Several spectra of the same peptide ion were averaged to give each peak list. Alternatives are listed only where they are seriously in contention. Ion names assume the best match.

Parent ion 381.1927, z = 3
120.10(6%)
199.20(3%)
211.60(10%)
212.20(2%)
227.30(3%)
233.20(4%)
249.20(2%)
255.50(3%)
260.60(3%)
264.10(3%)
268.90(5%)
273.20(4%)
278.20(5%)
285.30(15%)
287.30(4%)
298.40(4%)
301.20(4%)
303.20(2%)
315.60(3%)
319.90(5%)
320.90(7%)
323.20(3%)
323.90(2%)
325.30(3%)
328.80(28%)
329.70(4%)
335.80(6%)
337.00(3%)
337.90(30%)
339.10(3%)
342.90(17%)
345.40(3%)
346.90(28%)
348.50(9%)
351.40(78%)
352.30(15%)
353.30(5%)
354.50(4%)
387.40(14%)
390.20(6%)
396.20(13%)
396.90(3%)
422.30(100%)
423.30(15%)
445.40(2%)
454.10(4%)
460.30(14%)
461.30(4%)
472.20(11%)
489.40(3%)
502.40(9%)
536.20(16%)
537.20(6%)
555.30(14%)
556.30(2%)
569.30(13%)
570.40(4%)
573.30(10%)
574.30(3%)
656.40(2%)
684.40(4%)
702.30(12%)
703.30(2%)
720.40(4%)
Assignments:
F immonium 120.10
y4++ 211.60
y5++ 285.30
y6++ 335.80
y3 351.40
y3 13C 352.30
b7-H2O++ 387.40
b7++ 396.20
y4 422.30
y4 13C 423.30
b4 472.20
b5-H2O 555.30
b5-H2O 13C 556.30
y5 569.30
y5 13C 570.40
b5 573.30
b5 13C 574.30
b6-H2O 702.30
b6 720.40
Candidates:
#1 ERGETFAGFK (prob. 0.99)
PTMs: none; Formula: C51H76N14O16; Monoisotopic mass: 1140.5564 Da; Share of listed intensity explained: 54%; Protein match: Ribonucleoside-diphosphate reductase 2 subunit alpha (nrdE, P39452); Species: Escherichia coli

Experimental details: Sample: Escherichia coli. Fragmentation by CID. MS2 resolution: low (0.5 m/z tolerance).